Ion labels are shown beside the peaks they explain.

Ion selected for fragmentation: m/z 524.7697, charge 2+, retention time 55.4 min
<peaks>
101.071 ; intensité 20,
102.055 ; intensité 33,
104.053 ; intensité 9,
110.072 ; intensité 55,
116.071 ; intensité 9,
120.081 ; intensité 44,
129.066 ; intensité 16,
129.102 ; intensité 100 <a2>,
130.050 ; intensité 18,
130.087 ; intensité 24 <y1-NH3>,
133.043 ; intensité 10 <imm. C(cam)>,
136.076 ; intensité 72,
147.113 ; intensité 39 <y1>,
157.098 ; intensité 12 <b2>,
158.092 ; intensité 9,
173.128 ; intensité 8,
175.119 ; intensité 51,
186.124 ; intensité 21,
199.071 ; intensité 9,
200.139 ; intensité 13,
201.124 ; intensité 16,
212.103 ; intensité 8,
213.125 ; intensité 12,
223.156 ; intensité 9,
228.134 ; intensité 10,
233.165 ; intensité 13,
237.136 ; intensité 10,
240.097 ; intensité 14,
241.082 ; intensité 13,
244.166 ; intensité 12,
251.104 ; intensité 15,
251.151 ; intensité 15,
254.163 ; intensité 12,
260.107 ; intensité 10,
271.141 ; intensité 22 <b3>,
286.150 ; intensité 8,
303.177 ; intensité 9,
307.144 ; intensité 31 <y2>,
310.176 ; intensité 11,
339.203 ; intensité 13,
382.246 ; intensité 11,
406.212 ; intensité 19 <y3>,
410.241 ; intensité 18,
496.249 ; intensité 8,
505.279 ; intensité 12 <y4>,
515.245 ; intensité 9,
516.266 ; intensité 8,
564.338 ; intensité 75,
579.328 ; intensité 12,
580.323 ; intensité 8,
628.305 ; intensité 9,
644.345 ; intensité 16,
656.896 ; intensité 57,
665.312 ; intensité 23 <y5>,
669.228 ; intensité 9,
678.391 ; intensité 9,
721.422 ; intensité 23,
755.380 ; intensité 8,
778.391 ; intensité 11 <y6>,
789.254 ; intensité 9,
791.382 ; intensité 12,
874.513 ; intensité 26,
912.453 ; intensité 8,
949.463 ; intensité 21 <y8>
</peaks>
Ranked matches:
#1 VGNLC(cam)VVC(cam)K	99%
Chemical formula: C43H77N13O13S2; Monoisotopic mass: 1047.5205 Da; Bond coverage: 8 of 8; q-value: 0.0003; Measured neutral mass: 1047.525 Da; Residues the ladder does not order: none

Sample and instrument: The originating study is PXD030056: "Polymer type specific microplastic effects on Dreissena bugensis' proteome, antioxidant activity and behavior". Species sampled: Dreissena rostriformis bugensis. Enzyme: trypsin. The mass spectrometer used for acquisition was Q Exactive HF-X.